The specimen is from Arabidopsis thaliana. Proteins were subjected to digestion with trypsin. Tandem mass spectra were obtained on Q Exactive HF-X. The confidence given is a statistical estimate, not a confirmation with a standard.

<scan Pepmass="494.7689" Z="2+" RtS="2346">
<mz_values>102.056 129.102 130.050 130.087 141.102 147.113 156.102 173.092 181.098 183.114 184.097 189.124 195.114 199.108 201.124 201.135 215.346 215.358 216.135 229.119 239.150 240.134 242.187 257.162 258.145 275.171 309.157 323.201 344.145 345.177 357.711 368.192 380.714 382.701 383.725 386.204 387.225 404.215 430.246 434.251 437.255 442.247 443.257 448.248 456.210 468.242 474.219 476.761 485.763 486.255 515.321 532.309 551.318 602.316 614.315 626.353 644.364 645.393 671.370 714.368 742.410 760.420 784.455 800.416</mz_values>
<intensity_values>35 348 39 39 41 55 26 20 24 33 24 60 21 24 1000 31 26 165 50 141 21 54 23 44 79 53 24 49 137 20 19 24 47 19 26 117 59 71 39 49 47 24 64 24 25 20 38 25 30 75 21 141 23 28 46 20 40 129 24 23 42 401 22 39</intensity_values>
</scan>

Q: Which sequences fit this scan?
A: DIDIKEQK
Chance of being right: 99%
Competing matches: none

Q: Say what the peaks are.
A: 147.113: y_1 | 275.171: y_2 | 404.215: y_3 | 532.309: y_4 | 645.393: y_5 | 323.201: y_5^2 | 760.420: y_6 | 380.714: y_6^2 | 437.255: y_7^2 | 229.119: b_2 | 344.145: b_3 | 714.368: b_6 | 129.102: y_1-H2O | 130.087: y_1-NH3 | 257.162: y_2-H2O | 258.145: y_2-NH3 | 386.204: y_3-H2O | 742.410: y_6-H2O | 201.124: a_2 | 485.763: precursor-H2O^2 | 486.255: precursor-NH3^2 | 242.187: int IK | 102.056: imm E

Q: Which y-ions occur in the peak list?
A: y1, y2, y3, y4, y5, y6 and y7.

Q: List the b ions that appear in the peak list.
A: b2, b3 and b6.

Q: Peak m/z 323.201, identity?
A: The ion observed at m/z 323.201 is y_5^2. It represents the last 5 residues (IKEQK), charge 2+.

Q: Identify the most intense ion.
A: m/z: 201.124 | Ion: a_2 | Description: the first 2 residues (DI), charge 1+, minus CO